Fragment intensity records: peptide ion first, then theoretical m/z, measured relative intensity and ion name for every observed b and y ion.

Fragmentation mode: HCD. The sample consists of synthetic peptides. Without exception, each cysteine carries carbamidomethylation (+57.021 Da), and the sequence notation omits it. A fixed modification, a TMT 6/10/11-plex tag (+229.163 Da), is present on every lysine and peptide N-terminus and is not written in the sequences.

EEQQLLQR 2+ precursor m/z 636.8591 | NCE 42
(175.119 810) "y1"
(303.178 110) "y2"
(359.213 330) "b1"
(416.262 110) "y3"
(488.255 420) "b2"
(529.346 100) "y4"
(616.314 560) "b3"
(657.404 70) "y5"
(744.373 1000) "b4"
(785.463 190) "y6"
(857.457 480) "b5"
(914.505 260) "y7"
(970.541 120) "b6"

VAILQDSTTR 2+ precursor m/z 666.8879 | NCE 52
(175.119 640) "y1"
(276.167 120) "y2"
(329.239 780) "b1"
(377.214 40) "y3"
(400.276 1000) "b2"
(464.246 280) "y4"
(513.360 470) "b3"
(579.273 20) "y5"
(626.444 90) "b4"
(754.502 10) "b5"
(869.529 20) "b6"

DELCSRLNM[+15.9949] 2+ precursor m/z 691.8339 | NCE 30
(166.053 240) "y1"
(280.096 210) "y2"
(345.197 1000) "b1"
(393.180 50) "y3"
(474.240 530) "b2"
(495.747 630) "b6²⁺"
(549.281 30) "y4"
(552.289 180) "b7²⁺"
(587.324 510) "b3"
(636.313 70) "y5"
(747.354 380) "b4"
(796.344 40) "y6"
(834.386 90) "b5"
(909.428 120) "y7"
(1038.471 120) "y8"

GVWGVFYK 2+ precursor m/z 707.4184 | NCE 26
(287.192 210) "b1"
(376.276 490) "y1"
(386.260 1000) "b2"
(539.339 330) "y2"
(572.339 510) "b3"
(629.361 240) "b4"
(686.407 840) "y3"
(728.429 620) "b5"
(785.476 180) "y4"
(842.497 540) "y5"
(875.498 280) "b6"
(1028.577 810) "y6"
(1038.561 230) "b7"
(1127.645 80) "y7"

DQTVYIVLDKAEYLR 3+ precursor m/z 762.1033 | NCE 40
(175.119 787) "y1"
(288.203 106) "y2"
(345.197 702) "b1"
(451.266 362) "y3"
(473.256 362) "b2"
(504.806 1000) "y6²⁺"
(562.319 106) "y7²⁺"
(574.303 596) "b3"
(580.309 106) "y4"
(618.861 85) "y8²⁺"
(651.346 149) "y5"
(668.395 149) "y9²⁺"
(673.372 1000) "b4"
(724.937 106) "y10²⁺"
(806.469 192) "y11²⁺"
(817.482 85) "b10²⁺"
(836.435 915) "b5"
(853.000 64) "b11²⁺"
(906.527 106) "y13²⁺"
(917.522 255) "b12²⁺"
(949.519 489) "b6"
(970.556 64) "y14²⁺"
(999.053 85) "b13²⁺"
(1008.604 255) "y6"
(1048.588 234) "b7"
(1055.595 170) "b14²⁺"
(1123.631 128) "y7"
(1161.672 106) "b8"
(1236.715 234) "y8"
(1276.699 149) "b9"
(1335.783 234) "y9"
(1448.867 85) "y10"
(1611.931 149) "y11"

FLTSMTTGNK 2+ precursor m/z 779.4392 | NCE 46
(376.276 200) "y1"
(377.239 1000) "b1"
(490.319 560) "y2"
(547.340 290) "y3"
(591.370 360) "b3"
(648.388 160) "y4"
(678.402 350) "b4"
(749.435 100) "y5"
(809.443 110) "b5"
(880.476 80) "y6"
(910.491 40) "b6"
(967.508 90) "y7"
(1068.556 40) "y8"

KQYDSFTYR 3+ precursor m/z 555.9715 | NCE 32
(175.119 490) "y1"
(294.218 140) "b1²⁺"
(338.182 70) "y2"
(358.247 130) "b2²⁺"
(439.230 60) "y3"
(439.779 110) "b3²⁺"
(497.292 1000) "b4²⁺"
(540.808 400) "b5²⁺"
(586.298 70) "y4"
(587.428 50) "b1"
(614.342 500) "b6²⁺"
(664.866 800) "b7²⁺"
(673.330 810) "y5"
(746.398 450) "b8²⁺"
(788.357 200) "y6"
(951.421 150) "y7"
(1079.479 190) "y8"

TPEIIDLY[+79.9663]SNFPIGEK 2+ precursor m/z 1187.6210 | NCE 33
(331.218 1000) "b1"
(376.276 570) "y1"
(505.318 150) "y2"
(557.313 390) "b3"
(562.340 620) "y3"
(670.397 420) "b4"
(675.424 50) "y4"
(772.477 880) "y5"
(783.481 340) "b5"
(898.508 510) "b6"
(919.545 200) "y6"
(1011.592 130) "b7"
(1022.516 50) "y15²⁺"
(1033.588 90) "y7"
(1120.620 180) "y8"
(1254.622 90) "b8"
(1363.650 80) "y9"
(1455.697 80) "b10"
(1476.734 170) "y10"
(1591.761 120) "y11"
(1602.765 100) "b11"
(1704.845 50) "y12"
(1812.902 30) "b13"

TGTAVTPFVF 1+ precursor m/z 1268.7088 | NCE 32
(265.155 10) "y2"
(331.218 60) "b1"
(388.239 40) "b2"
(489.287 190) "b3"
(509.276 50) "y4"
(560.324 630) "b4"
(610.324 30) "y5"
(659.393 880) "b5"
(760.440 1000) "b6"
(857.493 20) "b7"
(1004.561 240) "b8"
(1103.630 170) "b9"